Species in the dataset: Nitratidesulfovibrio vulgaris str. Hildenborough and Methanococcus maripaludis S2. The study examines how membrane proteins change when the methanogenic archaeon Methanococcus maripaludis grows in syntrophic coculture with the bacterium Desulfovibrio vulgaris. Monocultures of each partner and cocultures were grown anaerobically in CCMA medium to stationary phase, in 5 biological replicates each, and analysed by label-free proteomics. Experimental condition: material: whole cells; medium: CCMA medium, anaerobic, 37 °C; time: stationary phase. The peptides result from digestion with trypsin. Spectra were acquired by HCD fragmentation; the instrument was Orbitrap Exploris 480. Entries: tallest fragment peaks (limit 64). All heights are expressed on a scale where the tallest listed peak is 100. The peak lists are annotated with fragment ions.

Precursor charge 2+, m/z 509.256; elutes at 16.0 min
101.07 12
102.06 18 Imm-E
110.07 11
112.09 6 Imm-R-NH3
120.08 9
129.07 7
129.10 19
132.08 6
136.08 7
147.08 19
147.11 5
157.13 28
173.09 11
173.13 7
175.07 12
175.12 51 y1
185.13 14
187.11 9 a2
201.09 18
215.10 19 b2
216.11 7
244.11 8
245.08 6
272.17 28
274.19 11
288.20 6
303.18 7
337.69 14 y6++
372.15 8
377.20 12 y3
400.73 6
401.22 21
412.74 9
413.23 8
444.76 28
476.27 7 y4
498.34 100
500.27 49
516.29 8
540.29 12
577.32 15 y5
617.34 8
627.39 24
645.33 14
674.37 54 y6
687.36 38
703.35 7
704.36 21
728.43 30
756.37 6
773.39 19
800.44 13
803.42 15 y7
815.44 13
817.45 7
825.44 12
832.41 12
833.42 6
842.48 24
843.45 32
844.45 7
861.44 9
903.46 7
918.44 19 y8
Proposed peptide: VDEPTVAMR [99%]
Mods: none
Chemical formula: C42H72N12O15S
Matched intensity: 23%
Species: Nitratidesulfovibrio vulgaris
Observed mass: 1016.497 Da
Looks chimeric with: SSNTEPLLR, charge 2, m/z 508.78; its peaks: b2 175.07, y2 288.20, y4 498.34, y5 627.39, y6 728.43, y7 842.48